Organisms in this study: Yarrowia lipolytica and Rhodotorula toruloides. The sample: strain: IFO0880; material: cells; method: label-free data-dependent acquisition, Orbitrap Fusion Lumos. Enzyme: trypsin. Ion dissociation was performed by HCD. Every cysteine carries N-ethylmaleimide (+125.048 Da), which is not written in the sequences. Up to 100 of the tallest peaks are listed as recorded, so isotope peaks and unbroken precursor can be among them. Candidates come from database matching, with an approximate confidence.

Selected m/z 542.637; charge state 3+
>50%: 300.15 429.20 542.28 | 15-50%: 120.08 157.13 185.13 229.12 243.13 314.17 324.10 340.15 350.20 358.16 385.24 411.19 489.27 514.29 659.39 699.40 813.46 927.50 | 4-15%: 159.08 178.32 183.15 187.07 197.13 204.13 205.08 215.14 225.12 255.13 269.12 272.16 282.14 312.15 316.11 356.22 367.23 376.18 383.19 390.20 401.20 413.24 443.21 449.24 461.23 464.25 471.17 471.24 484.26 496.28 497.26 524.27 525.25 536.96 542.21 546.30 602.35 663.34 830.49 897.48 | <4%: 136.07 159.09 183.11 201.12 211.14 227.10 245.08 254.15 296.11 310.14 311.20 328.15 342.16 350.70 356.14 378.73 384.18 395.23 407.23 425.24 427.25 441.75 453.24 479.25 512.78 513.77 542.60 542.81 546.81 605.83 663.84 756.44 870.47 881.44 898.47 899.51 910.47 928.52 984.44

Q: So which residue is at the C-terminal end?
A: K, lysine.

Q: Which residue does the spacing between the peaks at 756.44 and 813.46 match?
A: Gap of 57.02 observed, consistent with residue mass 57.02 for glycine (G).

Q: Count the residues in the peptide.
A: Residue count: 15.

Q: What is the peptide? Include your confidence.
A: FRIELPGNPILGDGK - 99%

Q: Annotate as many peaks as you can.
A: 120.08 -> F immonium, 204.13 -> y2, 269.12 -> int PGN, 350.20 -> y7++, 350.70 -> y7++ M+1, 356.22 -> int IEL, 376.18 -> y4, 378.73 -> b6++, 407.23 -> b7++, 464.25 -> b8++, 484.26 -> y10++, 489.27 -> y5, 496.28 -> int PILGD, 512.78 -> b9++, 536.96 -> precursor-NH3+++, 546.30 -> b4, 602.35 -> y6, 659.39 -> b5, 699.40 -> y7, 756.44 -> b6, 813.46 -> b7, 870.47 -> y9, 899.51 -> a8, 910.47 -> b8-NH3, 927.50 -> b8

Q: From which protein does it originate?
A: 1,3-beta-glucan synthase (AAT19DRAFT_15984, A0A2T0A5D3, Rhodotorula toruloides), residues 1009 to 1023; number of other genes with the same peptide: 3.

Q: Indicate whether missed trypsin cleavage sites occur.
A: After R2; 1 in total.

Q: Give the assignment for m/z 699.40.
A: That's y7 at m/z 699.40, in other words the last 7 residues (PILGDGK), charge 1+.